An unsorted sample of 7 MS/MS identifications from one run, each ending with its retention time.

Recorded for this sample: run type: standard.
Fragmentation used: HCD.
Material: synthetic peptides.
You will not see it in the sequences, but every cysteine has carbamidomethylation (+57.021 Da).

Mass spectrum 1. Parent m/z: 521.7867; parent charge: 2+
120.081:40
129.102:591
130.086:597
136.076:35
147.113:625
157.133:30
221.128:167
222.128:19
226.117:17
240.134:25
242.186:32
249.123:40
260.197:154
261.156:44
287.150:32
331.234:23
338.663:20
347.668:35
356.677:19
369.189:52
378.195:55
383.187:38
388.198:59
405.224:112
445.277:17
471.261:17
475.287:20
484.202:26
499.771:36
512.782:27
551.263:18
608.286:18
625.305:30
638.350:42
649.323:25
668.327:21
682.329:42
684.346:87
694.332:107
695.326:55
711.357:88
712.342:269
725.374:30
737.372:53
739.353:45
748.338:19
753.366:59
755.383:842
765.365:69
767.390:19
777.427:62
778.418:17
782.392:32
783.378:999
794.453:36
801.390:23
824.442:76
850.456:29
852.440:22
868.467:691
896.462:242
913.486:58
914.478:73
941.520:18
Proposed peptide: TFRYGSALK
Confidence in the match: 99%
Identified fragments:
783.378  b7
755.383  a7
868.467  a8
147.113  y1
130.086  y1-NH3
129.102  y1-H2O
712.342  b6
896.462  b8
221.128  a2
260.197  y2
405.224  b3
694.332  b6-H2O
684.346  a6
765.365  b7-H2O
777.427  y7-NH3
388.198  b3-NH3
638.350  y6
249.123  b2
120.081  immonium F
383.187  b7-H2O^2
794.453  y7
136.076  immonium Y
347.668  b6-H2O^2
242.186  y2-H2O
625.305  b5
512.782  parent-H2O^2
331.234  y3
475.287  y5
356.677  b6^2
941.520  y8
608.286  b5-NH3
551.263  b4-NH3
471.261  y8^2
Recorded at 23.6 min

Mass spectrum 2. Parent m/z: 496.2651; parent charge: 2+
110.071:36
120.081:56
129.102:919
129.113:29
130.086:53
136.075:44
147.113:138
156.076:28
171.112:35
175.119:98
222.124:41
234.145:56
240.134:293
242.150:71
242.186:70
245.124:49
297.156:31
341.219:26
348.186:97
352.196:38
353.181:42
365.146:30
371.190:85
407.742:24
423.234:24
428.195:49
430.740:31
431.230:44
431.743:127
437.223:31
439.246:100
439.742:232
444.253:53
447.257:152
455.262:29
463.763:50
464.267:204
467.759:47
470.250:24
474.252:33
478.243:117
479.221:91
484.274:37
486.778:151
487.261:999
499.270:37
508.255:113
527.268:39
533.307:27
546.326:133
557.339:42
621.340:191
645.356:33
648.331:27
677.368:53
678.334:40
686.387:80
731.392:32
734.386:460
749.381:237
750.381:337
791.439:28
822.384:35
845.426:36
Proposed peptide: EKGMVVNSK
Confidence in the match: 99%
Identified fragments:
487.261  parent-H2O^2
129.102  y1-H2O
734.386  y7
240.134  b2-H2O
447.257  y4
147.113  y1
546.326  y5
431.743  y8^2
348.186  y3
234.145  y2
677.368  y6
130.086  y1-NH3
428.195  b4-H2O
527.268  b5-H2O
845.426  b8
297.156  b3-H2O
423.234  y8-NH3^2
Recorded at 26.1 min

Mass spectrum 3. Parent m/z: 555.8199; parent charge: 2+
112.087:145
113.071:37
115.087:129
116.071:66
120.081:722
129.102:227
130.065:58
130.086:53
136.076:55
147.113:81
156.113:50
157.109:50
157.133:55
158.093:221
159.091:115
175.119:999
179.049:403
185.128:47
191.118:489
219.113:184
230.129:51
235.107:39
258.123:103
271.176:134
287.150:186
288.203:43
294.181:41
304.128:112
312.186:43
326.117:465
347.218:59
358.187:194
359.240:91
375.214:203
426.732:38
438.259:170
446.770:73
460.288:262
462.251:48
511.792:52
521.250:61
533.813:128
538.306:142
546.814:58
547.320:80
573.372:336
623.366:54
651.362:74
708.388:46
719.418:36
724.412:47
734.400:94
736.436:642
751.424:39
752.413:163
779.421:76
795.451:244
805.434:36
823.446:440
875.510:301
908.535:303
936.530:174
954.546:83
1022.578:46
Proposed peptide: AFRYLTALR
Confidence in the match: 90%
Identified fragments:
175.119  y1
120.081  immonium F
736.436  y6
191.118  a2
823.446  b7
573.372  y5
908.535  a8
875.510  y7-NH3
460.288  y4
795.451  a7
158.093  y1-NH3
375.214  b3
358.187  b3-NH3
219.113  b2
936.530  b8
438.259  y7-NH3^2
752.413  b6
112.087  immonium R-NH3
271.176  y2-NH3
734.400  b6-H2O
359.240  y3
651.362  b5
446.770  y7^2
521.250  b4-NH3
347.218  a3
546.814  parent-H2O^2
157.133  AL-CO internal
136.076  immonium Y
623.366  a5
511.792  y8-NH3^2
157.109  y1-H2O
185.128  AL internal
724.412  a6
1022.578  y8-NH3
288.203  y2
805.434  b7-H2O
Recorded at 36.5 min

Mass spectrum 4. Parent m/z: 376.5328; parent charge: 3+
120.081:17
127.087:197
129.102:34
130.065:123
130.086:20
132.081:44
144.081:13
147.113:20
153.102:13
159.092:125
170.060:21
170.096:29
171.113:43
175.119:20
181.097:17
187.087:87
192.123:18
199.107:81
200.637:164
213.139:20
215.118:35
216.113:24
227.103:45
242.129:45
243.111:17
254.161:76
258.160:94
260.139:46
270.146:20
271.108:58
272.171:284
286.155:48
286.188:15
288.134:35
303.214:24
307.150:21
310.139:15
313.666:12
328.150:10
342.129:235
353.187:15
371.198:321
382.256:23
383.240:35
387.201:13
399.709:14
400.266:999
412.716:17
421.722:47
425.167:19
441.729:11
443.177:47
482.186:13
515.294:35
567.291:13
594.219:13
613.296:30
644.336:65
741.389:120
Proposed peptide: VWTPEDPRK
Confidence in the match: 99%
Identified fragments:
400.266  y3
371.198  y6^2
342.129  PED internal
200.637  y3^2
159.092  immonium W
741.389  y6
258.160  a2
199.107  TP internal
254.161  PR internal
644.336  y5
286.155  b2
421.722  y7^2
443.177  TPED internal
260.139  WT-CO internal
227.103  PE internal
171.113  TP-CO internal
288.134  WT internal
515.294  y4
383.240  y3-NH3
129.102  y1-H2O
613.296  b5
303.214  y2
382.256  y3-H2O
130.086  y1-NH3
147.113  y1
192.123  y3-NH3^2
181.097  TP-H2O internal
412.716  y7-H2O^2
286.188  y2-NH3
310.139  TPE-H2O internal
387.201  b3
313.666  y5-H2O^2
328.150  TPE internal
Recorded at 23.7 min

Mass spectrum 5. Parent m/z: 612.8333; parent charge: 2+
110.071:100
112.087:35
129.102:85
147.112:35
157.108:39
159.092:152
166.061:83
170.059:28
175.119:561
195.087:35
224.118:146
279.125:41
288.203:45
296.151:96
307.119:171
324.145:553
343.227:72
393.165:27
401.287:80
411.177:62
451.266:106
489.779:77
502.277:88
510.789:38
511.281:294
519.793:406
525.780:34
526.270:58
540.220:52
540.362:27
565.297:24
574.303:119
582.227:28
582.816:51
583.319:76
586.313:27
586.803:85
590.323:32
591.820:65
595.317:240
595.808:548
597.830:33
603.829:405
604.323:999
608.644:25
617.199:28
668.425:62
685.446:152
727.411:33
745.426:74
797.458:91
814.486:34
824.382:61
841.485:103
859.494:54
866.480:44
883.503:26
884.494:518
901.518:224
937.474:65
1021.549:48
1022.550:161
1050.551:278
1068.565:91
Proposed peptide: WHSEQRLLR
Confidence in the match: 99%
Identified fragments:
604.323  parent-NH3^2
175.119  y1
324.145  b2
884.494  y7-NH3
519.793  y8^2
603.829  parent-H2O^2
511.281  y8-NH3^2
1050.551  b8
901.518  y7
1022.550  a8
685.446  y5
159.092  immonium W
451.266  y7^2
110.071  immonium H
296.151  a2
797.458  y6-NH3
401.287  y3
343.227  y5^2
937.474  b7
668.425  y5-NH3
411.177  b3
824.382  b6
540.220  b4
1021.549  y8-NH3
288.203  y2
157.108  y1-H2O
510.789  y8-H2O^2
112.087  immonium R-NH3
814.486  y6
525.780  b8^2
393.165  b3-H2O
540.362  y4-NH3
883.503  y7-H2O
Recorded at 20.4 min

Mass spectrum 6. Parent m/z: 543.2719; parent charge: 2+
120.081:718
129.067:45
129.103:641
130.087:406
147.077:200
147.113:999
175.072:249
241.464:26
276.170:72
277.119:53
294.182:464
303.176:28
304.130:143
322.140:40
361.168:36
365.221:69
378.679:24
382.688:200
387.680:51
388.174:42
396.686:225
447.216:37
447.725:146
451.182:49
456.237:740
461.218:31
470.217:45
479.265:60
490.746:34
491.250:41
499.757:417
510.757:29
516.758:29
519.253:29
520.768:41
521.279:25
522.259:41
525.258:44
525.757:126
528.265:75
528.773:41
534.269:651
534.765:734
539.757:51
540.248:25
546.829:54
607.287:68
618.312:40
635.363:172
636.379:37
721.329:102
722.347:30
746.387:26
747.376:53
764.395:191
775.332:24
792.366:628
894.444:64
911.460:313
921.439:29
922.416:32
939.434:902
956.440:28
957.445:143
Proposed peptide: SSFERNAFK
Confidence in the match: 99%
Identified fragments:
147.113  y1
939.434  b8
456.237  y7^2
534.765  parent-NH3^2
120.081  immonium F
534.269  parent-H2O^2
129.103  y1-H2O
792.366  b7
294.182  y2
499.757  y8^2
130.087  y1-NH3
175.072  b2
396.686  b7^2
147.077  a2
635.363  y5
447.725  y7-NH3^2
304.130  b3-H2O
721.329  b6
276.170  y2-H2O
365.221  y3
607.287  b5
894.444  y7-NH3
479.265  y4
747.376  y6-NH3
277.119  FE internal
387.680  b7-H2O^2
451.182  b4
470.217  b8^2
388.174  b7-NH3^2
491.250  y8-NH3^2
322.140  b3
361.168  b6^2
490.746  y8-H2O^2
922.416  b8-NH3
461.218  b8-H2O^2
775.332  b7-NH3
Recorded at 20.2 min

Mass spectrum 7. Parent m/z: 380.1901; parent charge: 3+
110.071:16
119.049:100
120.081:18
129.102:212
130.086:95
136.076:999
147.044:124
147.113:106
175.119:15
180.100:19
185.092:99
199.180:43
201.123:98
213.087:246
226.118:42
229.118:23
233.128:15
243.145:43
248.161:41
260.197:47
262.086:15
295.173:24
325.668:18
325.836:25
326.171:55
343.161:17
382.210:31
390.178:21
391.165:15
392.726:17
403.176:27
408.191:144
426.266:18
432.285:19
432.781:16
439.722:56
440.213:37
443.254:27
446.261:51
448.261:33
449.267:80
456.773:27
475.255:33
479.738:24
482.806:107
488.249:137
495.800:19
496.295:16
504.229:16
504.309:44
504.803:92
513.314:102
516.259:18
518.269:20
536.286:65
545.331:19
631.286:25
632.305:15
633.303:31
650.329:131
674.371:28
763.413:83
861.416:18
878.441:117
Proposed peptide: YPDINKCTK
Confidence in the match: 99%
Identified fragments:
136.076  immonium Y
213.087  PD internal
129.102  y1-H2O
408.191  y3
488.249  y8^2
650.329  y5
878.441  y7
147.113  y1
185.092  PD-CO internal
201.123  DI-CO internal
130.086  y1-NH3
763.413  y6
536.286  y4
439.722  y7^2
326.171  PDI internal
243.145  NK internal
248.161  y2
440.213  PDIN internal
633.303  y5-NH3
382.210  y6^2
403.176  NKC internal
325.836  y8^3
479.738  y8-NH3^2
229.118  DI internal
390.178  y3-H2O
325.668  y5^2
516.259  INKC internal
861.416  y7-NH3
343.161  DIN internal
262.086  CT internal
233.128  a2
391.165  y3-NH3
Recorded at 17.4 min